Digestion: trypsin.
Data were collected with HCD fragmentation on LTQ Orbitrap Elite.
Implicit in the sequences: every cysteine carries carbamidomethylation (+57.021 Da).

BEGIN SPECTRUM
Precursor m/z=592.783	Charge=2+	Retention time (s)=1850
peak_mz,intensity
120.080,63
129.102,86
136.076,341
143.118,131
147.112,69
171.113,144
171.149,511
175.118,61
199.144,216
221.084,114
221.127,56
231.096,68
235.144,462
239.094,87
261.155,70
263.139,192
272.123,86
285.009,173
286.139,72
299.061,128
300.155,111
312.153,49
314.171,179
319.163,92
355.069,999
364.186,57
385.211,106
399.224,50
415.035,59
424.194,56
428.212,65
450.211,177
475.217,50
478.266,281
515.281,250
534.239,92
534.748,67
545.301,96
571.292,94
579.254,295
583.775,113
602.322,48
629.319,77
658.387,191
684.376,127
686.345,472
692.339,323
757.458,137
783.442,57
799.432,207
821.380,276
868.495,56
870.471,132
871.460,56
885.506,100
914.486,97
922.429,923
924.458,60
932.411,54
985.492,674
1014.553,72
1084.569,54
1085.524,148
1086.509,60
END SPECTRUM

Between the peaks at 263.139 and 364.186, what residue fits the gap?
Observed 101.047, residue mass 101.048, matched to threonine (T).

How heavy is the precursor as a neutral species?
Subtract 1.00728 from the m/z and multiply the result by 2: 1183.551 Da.

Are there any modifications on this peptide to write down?
No modifications to list.

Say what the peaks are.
{"175.118": "y1", "450.211": "y4", "579.254": "y5", "692.339": "y6", "821.380": "y7", "922.429": "y8", "263.139": "b2", "364.186": "b3", "534.239": "y9-H2O++", "475.217": "b4-H2O", "235.144": "a2", "583.775": "parent-H2O++", "300.155": "internal-IEG", "136.076": "Y immonium"}

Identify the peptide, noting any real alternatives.
VYTEIEGMSR [0.99]
Probably mixed in: VVDALGNPVDGK/2 at m/z 592.32, with y1 147.112, b2 199.144, b3 314.171, y3 319.163, b4 385.211, y5 515.281, y6 629.319, y7 686.345, y8 799.432, y9 870.471, y10 985.492